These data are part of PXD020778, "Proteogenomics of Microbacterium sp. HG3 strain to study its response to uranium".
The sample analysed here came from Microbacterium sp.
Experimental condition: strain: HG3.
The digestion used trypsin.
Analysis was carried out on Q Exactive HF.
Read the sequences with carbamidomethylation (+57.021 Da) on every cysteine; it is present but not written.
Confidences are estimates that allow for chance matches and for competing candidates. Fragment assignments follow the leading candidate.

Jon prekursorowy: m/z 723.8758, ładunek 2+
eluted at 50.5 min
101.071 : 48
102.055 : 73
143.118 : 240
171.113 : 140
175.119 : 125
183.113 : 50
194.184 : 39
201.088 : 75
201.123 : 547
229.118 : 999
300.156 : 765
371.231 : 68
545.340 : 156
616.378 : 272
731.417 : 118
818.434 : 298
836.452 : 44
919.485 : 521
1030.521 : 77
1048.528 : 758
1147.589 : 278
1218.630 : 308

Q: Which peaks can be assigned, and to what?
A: 175.119 y1, 545.340 y5, 616.378 y6, 818.434 y8, 919.485 y9, 1048.528 y10, 1147.589 y11, 1218.630 y12, 229.118 b2, 300.156 b3, 1030.521 y10-18, 201.123 a2, 143.118 internal AV-28, 171.113 internal AV, 201.088 internal EA, 371.231 internal GSLL, 102.055 imm. E

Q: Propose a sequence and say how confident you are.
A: VEAVETSDAGSLLR
Match probability: 99%

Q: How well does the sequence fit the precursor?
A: The calculated m/z comes out at 723.8754, for an error of +0.6 ppm.

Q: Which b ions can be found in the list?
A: b2 and b3.